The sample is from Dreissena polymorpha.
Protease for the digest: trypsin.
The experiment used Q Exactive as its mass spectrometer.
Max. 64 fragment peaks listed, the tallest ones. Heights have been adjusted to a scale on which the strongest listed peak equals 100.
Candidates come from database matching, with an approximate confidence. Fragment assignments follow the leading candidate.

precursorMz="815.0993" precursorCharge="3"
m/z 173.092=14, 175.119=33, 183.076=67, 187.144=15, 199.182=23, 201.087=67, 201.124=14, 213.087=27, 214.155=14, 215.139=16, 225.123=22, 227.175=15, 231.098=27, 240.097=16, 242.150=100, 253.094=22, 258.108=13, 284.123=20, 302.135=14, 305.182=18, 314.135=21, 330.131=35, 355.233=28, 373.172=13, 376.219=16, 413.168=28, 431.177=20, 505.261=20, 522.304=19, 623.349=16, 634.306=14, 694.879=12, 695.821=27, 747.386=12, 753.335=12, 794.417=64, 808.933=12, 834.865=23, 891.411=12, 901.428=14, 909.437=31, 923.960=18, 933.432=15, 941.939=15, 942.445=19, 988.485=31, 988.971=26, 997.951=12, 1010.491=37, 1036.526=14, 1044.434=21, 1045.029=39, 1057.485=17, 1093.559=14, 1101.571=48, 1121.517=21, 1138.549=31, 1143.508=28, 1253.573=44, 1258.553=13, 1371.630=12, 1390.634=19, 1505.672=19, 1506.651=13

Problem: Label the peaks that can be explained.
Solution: y3 at 305.18; y4 at 376.22; y5 at 505.26; y6 at 634.31; y7 at 747.39; y12(2+) at 694.88; y14(2+) at 808.93; y16(2+) at 923.96; y17(2+) at 988.49; y18(2+) at 1045.03; y19(2+) at 1101.57; b2 at 242.15; b3 at 355.23; b2-NH3 at 225.12; a2 at 214.16; int(EAT-H2O) at 284.12; int(EAT) at 302.14; int(EEA) at 330.13; int(EEAT) at 431.18

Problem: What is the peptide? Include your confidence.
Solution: IQLLEDDLDRTQQKLEEATGK
Estimated confidence: good

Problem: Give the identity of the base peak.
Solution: Ion b2 is the peak at m/z 242.150: the first 2 residues (IQ), charge 1+.